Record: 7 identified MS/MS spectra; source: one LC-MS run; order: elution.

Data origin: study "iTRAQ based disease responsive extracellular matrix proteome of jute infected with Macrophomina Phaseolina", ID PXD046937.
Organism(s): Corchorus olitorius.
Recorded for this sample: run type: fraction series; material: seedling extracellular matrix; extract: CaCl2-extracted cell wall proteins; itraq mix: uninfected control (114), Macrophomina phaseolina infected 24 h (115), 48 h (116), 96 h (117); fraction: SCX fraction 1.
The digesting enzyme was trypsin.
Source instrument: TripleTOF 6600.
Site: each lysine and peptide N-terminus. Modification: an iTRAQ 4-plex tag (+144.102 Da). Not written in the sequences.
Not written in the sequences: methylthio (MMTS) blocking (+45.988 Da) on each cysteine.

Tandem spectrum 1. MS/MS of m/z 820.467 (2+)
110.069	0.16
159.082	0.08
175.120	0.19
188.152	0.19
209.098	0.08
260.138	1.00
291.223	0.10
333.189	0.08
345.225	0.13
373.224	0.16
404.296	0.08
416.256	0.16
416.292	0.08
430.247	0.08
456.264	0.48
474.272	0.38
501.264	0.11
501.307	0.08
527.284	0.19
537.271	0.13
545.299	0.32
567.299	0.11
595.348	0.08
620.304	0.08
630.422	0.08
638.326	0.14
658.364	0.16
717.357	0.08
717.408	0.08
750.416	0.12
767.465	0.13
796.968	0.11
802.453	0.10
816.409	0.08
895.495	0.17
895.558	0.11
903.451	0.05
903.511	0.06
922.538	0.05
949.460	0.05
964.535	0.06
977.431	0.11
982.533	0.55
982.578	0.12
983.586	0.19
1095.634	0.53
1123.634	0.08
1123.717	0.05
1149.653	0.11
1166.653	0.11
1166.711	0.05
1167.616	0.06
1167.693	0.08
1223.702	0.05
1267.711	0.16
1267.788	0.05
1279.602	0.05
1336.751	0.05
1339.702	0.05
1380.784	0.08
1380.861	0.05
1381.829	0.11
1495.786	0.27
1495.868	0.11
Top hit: DLTALSGAHTIGLAR
Match confidence: 0.99
Neutral mass: 1638.919 Da
Peak identities:
| m/z | ion |
|---|---|
| 110.069 | Imm-H |
| 175.120 | y1 |
| 260.138 | b1 |
| 345.225 | a2 |
| 373.224 | b2 |
| 416.256 | y4 |
| 456.264 | b3-H2O |
| 474.272 | b3 |
| 527.284 | b4-H2O |
| 545.299 | b4 |
| 750.416 | y7-NH3 |
| 767.465 | y7 |
| 802.453 | b7 |
| 895.495 | y9 |
| 964.535 | y10-H2O |
| 982.533 | y10 |
| 1095.634 | y11 |
| 1149.653 | y12-NH3 |
| 1166.653 | y12 |
| 1267.711 | y13 |
| 1380.784 | y14 |

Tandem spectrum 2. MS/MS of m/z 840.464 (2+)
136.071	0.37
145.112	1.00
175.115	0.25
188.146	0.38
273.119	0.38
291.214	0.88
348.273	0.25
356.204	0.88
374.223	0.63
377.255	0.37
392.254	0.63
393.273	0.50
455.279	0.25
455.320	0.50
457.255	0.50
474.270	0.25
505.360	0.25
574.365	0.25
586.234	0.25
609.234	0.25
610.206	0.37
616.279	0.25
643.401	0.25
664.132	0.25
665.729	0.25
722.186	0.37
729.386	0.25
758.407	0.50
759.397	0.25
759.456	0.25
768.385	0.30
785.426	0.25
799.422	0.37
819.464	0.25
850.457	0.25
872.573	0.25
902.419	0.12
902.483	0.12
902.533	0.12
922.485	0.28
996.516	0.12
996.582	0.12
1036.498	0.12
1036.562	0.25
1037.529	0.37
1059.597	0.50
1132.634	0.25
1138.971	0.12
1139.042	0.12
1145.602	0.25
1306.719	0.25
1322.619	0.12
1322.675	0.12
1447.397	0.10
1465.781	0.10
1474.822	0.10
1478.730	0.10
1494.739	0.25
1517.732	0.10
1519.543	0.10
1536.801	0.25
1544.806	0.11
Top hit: AGTVGLDSGWSITK
Match confidence: 0.90
Neutral mass: 1678.913 Da
Peak identities:
| m/z | ion |
|---|---|
| 291.214 | y1 |
| 356.204 | b3-H2O |
| 374.223 | b3 |
| 455.279 | b4-H2O |
| 574.365 | y4-H2O |
| 643.401 | b6 |
| 758.407 | b7 |
| 902.483 | b9 |
| 1037.529 | y8 |
| 1132.634 | y9-H2O |
| 1306.719 | y11 |

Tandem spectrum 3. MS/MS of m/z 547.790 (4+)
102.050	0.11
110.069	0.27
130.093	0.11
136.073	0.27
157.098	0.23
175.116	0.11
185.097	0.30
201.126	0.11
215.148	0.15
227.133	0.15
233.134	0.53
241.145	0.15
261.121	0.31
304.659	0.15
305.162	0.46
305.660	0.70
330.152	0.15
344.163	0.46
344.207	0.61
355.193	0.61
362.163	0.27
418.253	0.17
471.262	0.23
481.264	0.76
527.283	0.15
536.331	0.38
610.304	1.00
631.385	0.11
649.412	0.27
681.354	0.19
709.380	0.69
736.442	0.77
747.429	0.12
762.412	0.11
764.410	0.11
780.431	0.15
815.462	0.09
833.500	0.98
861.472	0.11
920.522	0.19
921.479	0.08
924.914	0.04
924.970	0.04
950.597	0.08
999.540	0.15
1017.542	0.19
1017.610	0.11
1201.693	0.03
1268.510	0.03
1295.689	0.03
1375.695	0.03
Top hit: GAAHEVPYTTPSPSLTLFR
Match confidence: 0.99
Neutral mass: 2187.131 Da
Peak identities:
| m/z | ion |
|---|---|
| 110.069 | Imm-H |
| 175.116 | y1 |
| 201.126 | int SL |
| 305.162 | y2-NH3 |
| 305.660 | b5^2 |
| 344.207 | b3 |
| 355.193 | b6^2 |
| 418.253 | y3-NH3 |
| 481.264 | b4 |
| 536.331 | y4 |
| 610.304 | b5 |
| 631.385 | y5-H2O |
| 649.412 | y5 |
| 709.380 | b6 |
| 736.442 | y6 |
| 815.462 | y7-H2O |
| 833.500 | y7 |
| 920.522 | y8 |
| 924.970 | b17-H2O^2 |

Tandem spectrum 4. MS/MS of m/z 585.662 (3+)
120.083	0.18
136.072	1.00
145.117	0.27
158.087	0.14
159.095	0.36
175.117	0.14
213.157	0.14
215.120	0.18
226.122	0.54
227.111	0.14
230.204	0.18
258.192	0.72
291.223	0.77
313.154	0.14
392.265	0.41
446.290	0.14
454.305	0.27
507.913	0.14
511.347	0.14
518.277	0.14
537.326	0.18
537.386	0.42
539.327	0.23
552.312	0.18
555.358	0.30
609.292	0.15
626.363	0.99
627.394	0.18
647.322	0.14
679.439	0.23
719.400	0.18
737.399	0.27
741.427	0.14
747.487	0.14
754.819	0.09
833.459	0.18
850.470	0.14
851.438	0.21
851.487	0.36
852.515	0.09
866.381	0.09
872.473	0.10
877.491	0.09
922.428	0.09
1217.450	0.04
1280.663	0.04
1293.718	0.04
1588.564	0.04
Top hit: LPVTWYPQSFTK
Match confidence: 0.99
Neutral mass: 1753.964 Da
Peak identities:
| m/z | ion |
|---|---|
| 120.083 | Imm-F |
| 136.072 | Imm-Y |
| 258.192 | b1 |
| 392.265 | y2 |
| 454.305 | b3 |
| 539.327 | y3 |
| 555.358 | b4 |
| 626.363 | y4 |
| 737.399 | y5-NH3 |
| 741.427 | b5 |
| 833.459 | y6-H2O |
| 851.487 | y6 |

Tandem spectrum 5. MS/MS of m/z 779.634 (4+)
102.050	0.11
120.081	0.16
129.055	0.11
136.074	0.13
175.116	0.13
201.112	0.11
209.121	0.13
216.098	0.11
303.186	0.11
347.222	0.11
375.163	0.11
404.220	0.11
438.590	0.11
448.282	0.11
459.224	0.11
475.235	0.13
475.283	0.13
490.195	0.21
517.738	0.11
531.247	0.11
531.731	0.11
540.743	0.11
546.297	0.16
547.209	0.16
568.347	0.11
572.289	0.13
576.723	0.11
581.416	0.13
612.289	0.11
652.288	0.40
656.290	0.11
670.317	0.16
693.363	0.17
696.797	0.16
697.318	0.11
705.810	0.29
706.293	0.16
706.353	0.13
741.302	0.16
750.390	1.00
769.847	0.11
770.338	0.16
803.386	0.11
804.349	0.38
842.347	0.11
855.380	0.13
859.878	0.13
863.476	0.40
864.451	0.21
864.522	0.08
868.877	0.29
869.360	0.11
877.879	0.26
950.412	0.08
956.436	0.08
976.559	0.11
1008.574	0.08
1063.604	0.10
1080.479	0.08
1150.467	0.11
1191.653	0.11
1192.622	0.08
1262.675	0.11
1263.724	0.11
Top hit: DDDGHGTHTASTAAGSEVAGASLLGFAAGTAR
Match confidence: 0.99
Neutral mass: 3114.507 Da
Peak identities:
| m/z | ion |
|---|---|
| 120.081 | Imm-F |
| 175.116 | y1 |
| 216.098 | int AGS |
| 375.163 | b2 |
| 404.220 | y4 |
| 490.195 | b3 |
| 531.731 | b9-H2O^2 |
| 546.297 | y6 |
| 547.209 | b4 |
| 693.363 | y7 |
| 696.797 | b13-H2O^2 |
| 705.810 | b13^2 |
| 741.302 | b6 |
| 750.390 | y8 |
| 769.847 | b15^2 |
| 804.349 | b16-H2O^2 |
| 842.347 | b7 |
| 863.476 | y9 |
| 868.877 | b17-H2O^2 |
| 877.879 | b17^2 |
| 976.559 | y10 |
| 1063.604 | y11 |
| 1191.653 | y13 |
| 1262.675 | y14 |

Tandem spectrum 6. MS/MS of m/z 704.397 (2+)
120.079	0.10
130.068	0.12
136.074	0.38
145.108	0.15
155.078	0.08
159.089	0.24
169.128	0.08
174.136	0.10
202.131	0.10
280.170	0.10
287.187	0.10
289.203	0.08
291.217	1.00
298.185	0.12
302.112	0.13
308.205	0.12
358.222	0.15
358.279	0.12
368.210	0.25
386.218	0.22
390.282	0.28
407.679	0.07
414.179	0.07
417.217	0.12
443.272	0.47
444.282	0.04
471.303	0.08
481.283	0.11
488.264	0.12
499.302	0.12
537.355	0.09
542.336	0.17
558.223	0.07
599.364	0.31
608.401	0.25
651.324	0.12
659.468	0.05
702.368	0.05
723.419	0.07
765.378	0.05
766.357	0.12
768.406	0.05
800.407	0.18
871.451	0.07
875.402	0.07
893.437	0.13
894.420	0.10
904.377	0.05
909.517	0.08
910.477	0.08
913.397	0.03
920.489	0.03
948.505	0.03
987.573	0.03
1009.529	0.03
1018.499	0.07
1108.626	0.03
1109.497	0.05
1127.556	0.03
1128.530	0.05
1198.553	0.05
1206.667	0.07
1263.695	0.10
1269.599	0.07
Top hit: GPSIWDAFVK
Match confidence: 0.99
Neutral mass: 1406.779 Da
Peak identities:
| m/z | ion |
|---|---|
| 120.079 | Imm-F |
| 145.108 | tag ion |
| 159.089 | Imm-W |
| 174.136 | a1 |
| 202.131 | b1 |
| 291.217 | y1 |
| 302.112 | int WD |
| 358.222 | a3 |
| 368.210 | b3-H2O |
| 386.218 | b3 |
| 390.282 | y2 |
| 471.303 | a4 |
| 481.283 | b4-H2O |
| 499.302 | b4 |
| 537.355 | y3 |
| 608.401 | y4 |
| 723.419 | y5 |
| 800.407 | b6 |
| 871.451 | b7 |
| 1018.499 | b8 |
| 1206.667 | y9 |

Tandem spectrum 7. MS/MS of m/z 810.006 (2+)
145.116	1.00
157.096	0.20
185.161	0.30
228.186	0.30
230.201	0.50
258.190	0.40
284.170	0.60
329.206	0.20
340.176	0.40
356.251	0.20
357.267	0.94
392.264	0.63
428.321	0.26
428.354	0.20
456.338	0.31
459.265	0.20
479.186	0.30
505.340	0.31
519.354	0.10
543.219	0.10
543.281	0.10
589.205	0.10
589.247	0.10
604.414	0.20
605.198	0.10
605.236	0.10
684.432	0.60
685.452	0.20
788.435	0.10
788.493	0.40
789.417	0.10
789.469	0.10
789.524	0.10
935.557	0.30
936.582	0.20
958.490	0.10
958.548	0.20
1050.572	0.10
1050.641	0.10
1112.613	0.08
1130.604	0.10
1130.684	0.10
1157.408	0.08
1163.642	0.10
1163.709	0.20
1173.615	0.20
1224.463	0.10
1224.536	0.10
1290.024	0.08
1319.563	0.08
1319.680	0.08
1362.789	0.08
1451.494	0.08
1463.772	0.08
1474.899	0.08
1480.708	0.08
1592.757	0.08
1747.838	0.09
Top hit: IVVLDFPSVLTK
Match confidence: 0.99
Neutral mass: 1617.997 Da
Peak identities:
| m/z | ion |
|---|---|
| 230.201 | a1 |
| 258.190 | b1 |
| 357.267 | b2 |
| 392.264 | y2 |
| 456.338 | b3 |
| 505.340 | y3 |
| 604.414 | y4 |
| 684.432 | b5 |
| 788.493 | y6 |
| 935.557 | y7 |
| 1050.572 | y8 |